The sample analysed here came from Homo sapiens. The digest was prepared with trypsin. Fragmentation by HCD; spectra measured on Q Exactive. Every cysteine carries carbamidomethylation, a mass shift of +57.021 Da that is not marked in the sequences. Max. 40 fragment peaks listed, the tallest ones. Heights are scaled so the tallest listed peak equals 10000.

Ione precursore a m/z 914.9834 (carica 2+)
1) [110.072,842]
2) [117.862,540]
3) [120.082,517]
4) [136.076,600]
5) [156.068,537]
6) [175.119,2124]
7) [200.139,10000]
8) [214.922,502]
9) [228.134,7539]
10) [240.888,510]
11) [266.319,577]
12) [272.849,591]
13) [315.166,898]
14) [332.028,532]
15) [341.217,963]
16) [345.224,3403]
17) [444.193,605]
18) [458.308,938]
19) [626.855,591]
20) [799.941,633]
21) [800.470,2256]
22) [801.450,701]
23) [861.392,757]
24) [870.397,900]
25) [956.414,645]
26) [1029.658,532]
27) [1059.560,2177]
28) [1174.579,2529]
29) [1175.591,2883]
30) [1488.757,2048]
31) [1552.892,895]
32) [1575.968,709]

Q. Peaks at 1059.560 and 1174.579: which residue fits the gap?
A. Difference 115.019, in line with aspartate (D) (residue mass 115.027).

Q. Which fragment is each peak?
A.
175.119 → y1
200.139 → a2
228.134 → b2
315.166 → int. ISN
341.217 → b3
345.224 → y3
458.308 → y4
800.470 → y7
1059.560 → y9
1174.579 → y10
1175.591 → y10 isotope
1488.757 → y13

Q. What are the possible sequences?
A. NIISNLDCVNEVIGIR
Chance of being right: 99%
Alternatives: none found

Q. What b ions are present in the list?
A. b2 and b3.